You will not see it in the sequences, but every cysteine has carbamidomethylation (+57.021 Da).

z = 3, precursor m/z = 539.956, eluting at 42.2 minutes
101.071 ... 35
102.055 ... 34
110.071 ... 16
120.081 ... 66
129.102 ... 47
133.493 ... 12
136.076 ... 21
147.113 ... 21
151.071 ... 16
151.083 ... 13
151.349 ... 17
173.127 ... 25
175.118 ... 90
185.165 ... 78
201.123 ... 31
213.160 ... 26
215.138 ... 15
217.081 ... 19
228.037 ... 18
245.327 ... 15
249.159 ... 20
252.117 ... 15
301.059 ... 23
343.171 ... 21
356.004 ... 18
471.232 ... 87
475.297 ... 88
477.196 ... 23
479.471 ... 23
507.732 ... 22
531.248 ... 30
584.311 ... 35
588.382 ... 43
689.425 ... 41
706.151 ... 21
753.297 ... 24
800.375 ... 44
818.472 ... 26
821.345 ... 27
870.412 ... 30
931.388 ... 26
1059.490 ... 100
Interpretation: RADQLSEETLATKR [99%]
Calculated mass: 1616.8482 Da
Intensity explained: 36%
Backbone bonds with an ion: 8 of 13
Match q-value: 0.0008
Protein match: AT05261p (CG31652, Q58CJ1)
Position in protein: 1533-1546
Organism: Drosophila melanogaster
Order not fixed by the main ion series: R1-D3, S6-E7, A11-K13
Assigned peaks:
m/z 175.118: y1+
m/z 475.297: y4+
m/z 471.232: b4+
m/z 588.382: y5+
m/z 689.425: y6+
m/z 584.311: b5+
m/z 101.071: imm. Q
m/z 102.055: imm. E
m/z 818.472: y7+
m/z 343.171: b3+

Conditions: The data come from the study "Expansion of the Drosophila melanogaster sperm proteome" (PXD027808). The material is from Drosophila melanogaster. Sperm in LDS buffer with reducing agent, 1D SDS-PAGE, in-gel trypsin digestion; nano C18 EASY-spray column, 120 min acetonitrile gradient; Q Exactive, data-dependent Top 20 MS/MS. Experimental condition: strain: w1118; material: sperm from seminal vesicles; time: 7 days old; medium: cornmeal medium. Protein digestion was performed with trypsin. MS used: Q Exactive.